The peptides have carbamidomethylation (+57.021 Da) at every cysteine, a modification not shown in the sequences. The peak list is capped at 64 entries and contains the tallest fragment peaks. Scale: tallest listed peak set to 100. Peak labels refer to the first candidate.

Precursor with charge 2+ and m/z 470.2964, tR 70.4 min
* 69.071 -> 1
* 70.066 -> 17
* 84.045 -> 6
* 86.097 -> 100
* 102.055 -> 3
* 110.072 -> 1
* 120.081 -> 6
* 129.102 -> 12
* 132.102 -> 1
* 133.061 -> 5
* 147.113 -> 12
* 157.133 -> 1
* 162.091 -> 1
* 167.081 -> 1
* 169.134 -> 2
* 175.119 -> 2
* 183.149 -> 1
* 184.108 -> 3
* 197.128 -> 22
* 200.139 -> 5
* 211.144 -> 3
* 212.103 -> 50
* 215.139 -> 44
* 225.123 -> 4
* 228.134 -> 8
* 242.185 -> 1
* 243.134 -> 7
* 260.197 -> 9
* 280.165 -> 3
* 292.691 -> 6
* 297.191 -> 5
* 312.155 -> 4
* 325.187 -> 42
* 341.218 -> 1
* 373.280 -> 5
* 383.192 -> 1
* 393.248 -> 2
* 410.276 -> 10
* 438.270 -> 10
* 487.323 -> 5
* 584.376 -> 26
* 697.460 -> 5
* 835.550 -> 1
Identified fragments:
y1 +K	147.11
y2 +L	260.20
y3 +I	373.28
y4 +N	487.32
y5 +P	584.38
y5^2	292.69
y6 +L	697.46
b2 +EI	243.13
y1-H2O	129.10
y2-H2O	242.19
b2-H2O	225.12
a1	102.06
a2	215.14
internal-LP-CO	183.15
internal-PN-CO	184.11
internal-NI-CO	200.14
internal-LP	211.14
internal-PN	212.10
internal-NI	228.13
internal-LPN	325.19
internal-NIL	341.22
internal-ILPN	438.27
imm P	70.07
imm E-H2O	84.05
imm L/I	86.10
What it could be:
1. EILPNILK (99%)
Modified residues: none
Formula: C44H78N10O12
Precursor mass error: -1.9 ppm
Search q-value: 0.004
Protein: eIF-2-alpha kinase activator GCN1 (GCN1, P33892)
Protein positions: 1409-1416
Protein's organism: Saccharomyces cerevisiae
Measured neutral mass: 938.578 Da
Residues whose order the peaks leave open: E1-I2

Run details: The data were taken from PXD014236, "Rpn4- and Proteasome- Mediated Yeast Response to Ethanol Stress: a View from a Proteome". Source species: Saccharomyces cerevisiae. Sample conditions: medium: YPD. The sample was digested using trypsin. Instrument: Q Exactive HF.